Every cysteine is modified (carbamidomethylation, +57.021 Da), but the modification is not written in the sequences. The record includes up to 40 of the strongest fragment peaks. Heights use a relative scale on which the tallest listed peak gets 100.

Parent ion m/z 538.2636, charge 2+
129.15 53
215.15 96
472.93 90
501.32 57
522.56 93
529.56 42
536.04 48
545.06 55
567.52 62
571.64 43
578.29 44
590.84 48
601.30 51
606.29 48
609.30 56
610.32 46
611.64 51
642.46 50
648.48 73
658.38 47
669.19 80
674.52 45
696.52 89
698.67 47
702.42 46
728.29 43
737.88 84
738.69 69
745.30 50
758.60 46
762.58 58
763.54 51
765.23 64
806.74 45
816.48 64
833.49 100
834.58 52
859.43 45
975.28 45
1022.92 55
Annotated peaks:
a2: 215.15
y3: 501.32
precursor-H2O++: 529.56
y4: 648.48
y5: 762.58
y6: 833.49
y6 M+1: 834.58
Top hit: EIANFYYR (secure)
Backbone bonds with an ion: 4 of 7
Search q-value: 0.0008
Protein: Adenylosuccinate lyase (purB, P57351)
Location: 183-190
Precursor neutral mass: 1074.513 Da

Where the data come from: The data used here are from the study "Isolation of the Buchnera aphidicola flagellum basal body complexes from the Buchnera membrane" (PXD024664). Sample: Buchnera aphidicola str. APS (Acyrthosiphon pisum). Sample conditions: strain: APS (symbiont of Acyrthosiphon pisum); material: Buchnera cells isolated from pea aphids; host: Acyrthosiphon pisum line LSR1, 4th instar. Digested with trypsin. Instrument | Orbitrap Fusion. The fragment scans are low resolution (about ±0.5 m/z).